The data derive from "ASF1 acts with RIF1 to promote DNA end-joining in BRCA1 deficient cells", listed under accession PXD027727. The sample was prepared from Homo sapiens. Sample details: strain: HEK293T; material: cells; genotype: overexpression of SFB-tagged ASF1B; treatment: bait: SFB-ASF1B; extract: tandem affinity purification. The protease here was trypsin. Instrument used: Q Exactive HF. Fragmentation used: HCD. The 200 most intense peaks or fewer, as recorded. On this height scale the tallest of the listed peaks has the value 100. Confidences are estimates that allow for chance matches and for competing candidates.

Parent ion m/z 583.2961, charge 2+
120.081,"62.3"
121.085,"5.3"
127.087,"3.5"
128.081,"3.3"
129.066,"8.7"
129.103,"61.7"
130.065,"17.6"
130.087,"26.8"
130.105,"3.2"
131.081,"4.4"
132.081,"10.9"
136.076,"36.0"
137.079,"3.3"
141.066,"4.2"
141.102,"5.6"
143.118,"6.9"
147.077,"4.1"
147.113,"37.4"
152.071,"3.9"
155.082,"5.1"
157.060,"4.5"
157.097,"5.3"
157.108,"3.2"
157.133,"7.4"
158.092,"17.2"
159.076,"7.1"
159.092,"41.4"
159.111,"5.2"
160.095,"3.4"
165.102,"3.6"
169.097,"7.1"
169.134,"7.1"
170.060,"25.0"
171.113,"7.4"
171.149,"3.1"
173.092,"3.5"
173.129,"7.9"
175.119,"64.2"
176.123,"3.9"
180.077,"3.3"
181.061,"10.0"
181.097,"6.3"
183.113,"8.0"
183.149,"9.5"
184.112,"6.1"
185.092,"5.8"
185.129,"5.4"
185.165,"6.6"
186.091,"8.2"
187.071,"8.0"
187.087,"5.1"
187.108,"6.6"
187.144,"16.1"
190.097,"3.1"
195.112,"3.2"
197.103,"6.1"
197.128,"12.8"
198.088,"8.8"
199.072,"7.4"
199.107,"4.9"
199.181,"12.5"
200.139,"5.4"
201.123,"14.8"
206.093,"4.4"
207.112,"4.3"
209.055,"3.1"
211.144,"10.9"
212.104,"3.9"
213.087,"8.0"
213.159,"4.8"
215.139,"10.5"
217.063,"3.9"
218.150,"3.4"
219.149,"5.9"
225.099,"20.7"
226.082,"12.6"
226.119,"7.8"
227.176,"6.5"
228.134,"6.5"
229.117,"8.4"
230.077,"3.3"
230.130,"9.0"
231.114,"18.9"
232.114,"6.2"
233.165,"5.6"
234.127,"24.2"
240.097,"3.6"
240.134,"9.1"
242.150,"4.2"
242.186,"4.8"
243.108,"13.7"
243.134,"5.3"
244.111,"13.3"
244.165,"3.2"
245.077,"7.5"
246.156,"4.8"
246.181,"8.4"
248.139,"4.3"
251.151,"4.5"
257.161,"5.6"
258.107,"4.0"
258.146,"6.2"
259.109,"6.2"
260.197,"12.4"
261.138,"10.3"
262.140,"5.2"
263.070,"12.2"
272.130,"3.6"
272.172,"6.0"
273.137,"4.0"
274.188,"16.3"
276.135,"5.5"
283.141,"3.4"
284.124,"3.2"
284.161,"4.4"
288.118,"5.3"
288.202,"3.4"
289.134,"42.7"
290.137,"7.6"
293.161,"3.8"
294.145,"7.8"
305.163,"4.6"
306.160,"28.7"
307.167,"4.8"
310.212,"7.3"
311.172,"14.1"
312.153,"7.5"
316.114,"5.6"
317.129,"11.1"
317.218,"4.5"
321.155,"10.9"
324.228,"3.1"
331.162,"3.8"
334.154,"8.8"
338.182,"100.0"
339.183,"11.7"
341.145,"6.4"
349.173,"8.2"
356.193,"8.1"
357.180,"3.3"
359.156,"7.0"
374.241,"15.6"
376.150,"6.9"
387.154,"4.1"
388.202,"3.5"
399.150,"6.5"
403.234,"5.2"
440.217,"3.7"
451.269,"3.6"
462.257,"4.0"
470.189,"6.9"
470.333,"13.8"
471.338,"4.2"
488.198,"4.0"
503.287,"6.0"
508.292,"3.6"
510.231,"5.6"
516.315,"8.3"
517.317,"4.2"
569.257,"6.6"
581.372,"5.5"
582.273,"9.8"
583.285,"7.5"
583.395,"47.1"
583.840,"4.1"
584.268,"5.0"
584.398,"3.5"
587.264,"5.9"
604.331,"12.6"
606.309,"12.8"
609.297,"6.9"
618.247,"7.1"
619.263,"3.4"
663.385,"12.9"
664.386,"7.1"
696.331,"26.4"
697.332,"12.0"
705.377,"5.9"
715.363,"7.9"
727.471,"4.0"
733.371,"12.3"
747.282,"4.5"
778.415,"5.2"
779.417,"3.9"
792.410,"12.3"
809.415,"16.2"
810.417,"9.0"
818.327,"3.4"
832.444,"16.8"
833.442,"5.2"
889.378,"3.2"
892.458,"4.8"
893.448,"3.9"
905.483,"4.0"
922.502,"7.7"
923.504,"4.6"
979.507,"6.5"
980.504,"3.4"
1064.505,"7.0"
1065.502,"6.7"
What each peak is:
| m/z | ion |
|---|---|
| 147.113 | y1 +K |
| 246.181 | y2 +V |
| 317.218 | y3 +A |
| 374.241 | y4 +G |
| 503.287 | y5 +E |
| 604.331 | y6 +T |
| 733.371 | y7 +E |
| 832.444 | y8 +V |
| 979.507 | y9 +F |
| 334.154 | b2 +WF |
| 129.103 | y1-H2O |
| 130.087 | y1-NH3 |
| 715.363 | y7-H2O |
| 306.160 | a2 |
| 228.134 | internal-GAV |
| 240.097 | internal-EGA-H2O |
| 258.107 | internal-EGA |
| 288.118 | internal-TEG |
| 357.180 | internal-EGAV |
| 359.156 | internal-TEGA |
| 120.081 | imm F |
| 159.092 | imm W |
| 121.085 | imm F 13C |
| 130.105 | y1-H2O 13C |
| 160.095 | imm W 13C |
| 307.167 | a2 13C |
| 833.442 | y8 13C |
| 980.504 | y9 13C |
Proposed peptides:
#1 WFVETEGAVK (confidence 99%)
Calculated monoisotopic mass: 1164.5815 Da | Cleavages seen: 9 of 9 | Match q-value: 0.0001 | Stretches of unproven order: none
Probably mixed in: M[+15.9949]DLSVGSLSDK (2+, m/z 584.29): y2 262.140, b2 263.070, y3 349.173, y4 462.257, y6 606.309, y7 705.377, y8 792.410